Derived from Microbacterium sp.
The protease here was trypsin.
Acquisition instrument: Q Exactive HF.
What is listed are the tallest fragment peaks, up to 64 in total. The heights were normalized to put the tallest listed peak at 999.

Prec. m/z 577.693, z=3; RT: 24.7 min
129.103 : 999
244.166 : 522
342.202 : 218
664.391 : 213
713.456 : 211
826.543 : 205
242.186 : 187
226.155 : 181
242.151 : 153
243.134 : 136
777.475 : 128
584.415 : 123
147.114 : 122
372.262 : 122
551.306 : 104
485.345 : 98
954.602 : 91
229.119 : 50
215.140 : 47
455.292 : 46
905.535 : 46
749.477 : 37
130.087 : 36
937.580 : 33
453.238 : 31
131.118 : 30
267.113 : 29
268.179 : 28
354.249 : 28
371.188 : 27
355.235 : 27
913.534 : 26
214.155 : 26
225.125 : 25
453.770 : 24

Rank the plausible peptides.
KRHEILQLEVLKPK
Match probability: 0.99

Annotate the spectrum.
129.103 -> y1-H2O, 130.087 -> y1-NH3, 147.114 -> y1, 214.155 -> int LQ-CO, 215.140 -> int EI-CO, 225.125 -> int EI-H2O, 226.155 -> y2-H2O, 229.119 -> int EV, 242.151 -> int LQ, 242.186 -> int LK, 243.134 -> int EI, 244.166 -> y2, 268.179 -> b2-NH3, 342.202 -> int LEV, 354.249 -> y3-H2O, 355.235 -> y3-NH3, 372.262 -> y3, 485.345 -> y4, 551.306 -> b4, 584.415 -> y5, 664.391 -> b5, 713.456 -> y6, 749.477 -> a6, 777.475 -> b6, 826.543 -> y7, 905.535 -> b7, 937.580 -> y8-NH3, 954.602 -> y8

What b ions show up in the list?
b4, b5, b6 and b7.

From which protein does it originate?
Fe-S cluster assembly ATPase SufC (sufC, A0ACD4BAN6, Microbacterium maritypicum), residues 154 to 167.

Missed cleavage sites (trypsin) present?
Missed after K1 and R2; count 2.

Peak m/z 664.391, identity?
m/z 664.391 is identified as b5, representing the first 5 residues (KRHEI), charge 1+.